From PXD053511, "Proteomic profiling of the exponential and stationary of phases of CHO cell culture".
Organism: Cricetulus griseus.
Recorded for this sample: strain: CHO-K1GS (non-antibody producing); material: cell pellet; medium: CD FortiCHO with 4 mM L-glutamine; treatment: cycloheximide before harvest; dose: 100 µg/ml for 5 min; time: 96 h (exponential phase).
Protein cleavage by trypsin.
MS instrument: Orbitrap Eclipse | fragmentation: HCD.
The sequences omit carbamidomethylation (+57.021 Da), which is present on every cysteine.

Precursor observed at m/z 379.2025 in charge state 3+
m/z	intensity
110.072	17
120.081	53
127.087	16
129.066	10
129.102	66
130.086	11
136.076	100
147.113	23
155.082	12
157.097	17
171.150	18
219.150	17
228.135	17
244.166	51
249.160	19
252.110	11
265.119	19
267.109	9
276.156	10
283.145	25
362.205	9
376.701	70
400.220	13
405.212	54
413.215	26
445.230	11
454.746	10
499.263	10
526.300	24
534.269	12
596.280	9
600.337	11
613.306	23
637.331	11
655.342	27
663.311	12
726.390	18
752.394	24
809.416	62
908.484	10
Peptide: VFYINHNTK
Match probability: 0.99
Monoisotopic mass: 1134.5822 Da | Precursor mass error: +3.1 ppm | Measured neutral mass: 1134.586 Da | Order not shown by the fragments: V1-F2, N7-T8
Ion assignments: 147.113 [y1], 362.205 [y3], 499.263 [y4], 613.306 [y5], 726.390 [y6], 445.230 [y7²⁺], 637.331 [b5], 129.102 [y1-H2O], 130.086 [y1-NH3], 596.280 [y5-NH3], 219.150 [a2], 110.072 [imm(H)], 120.081 [imm(F)], 136.076 [imm(Y)]
Probable second peptide in the scan: AGVVGPELHEK/3 at m/z 379.21, with 129.066 [b2], 228.135 [b3], 276.156 [y2], 413.215 [y3], 526.300 [y4], 655.342 [y5], 752.394 [y6], 809.416 [y7], 908.484 [y8]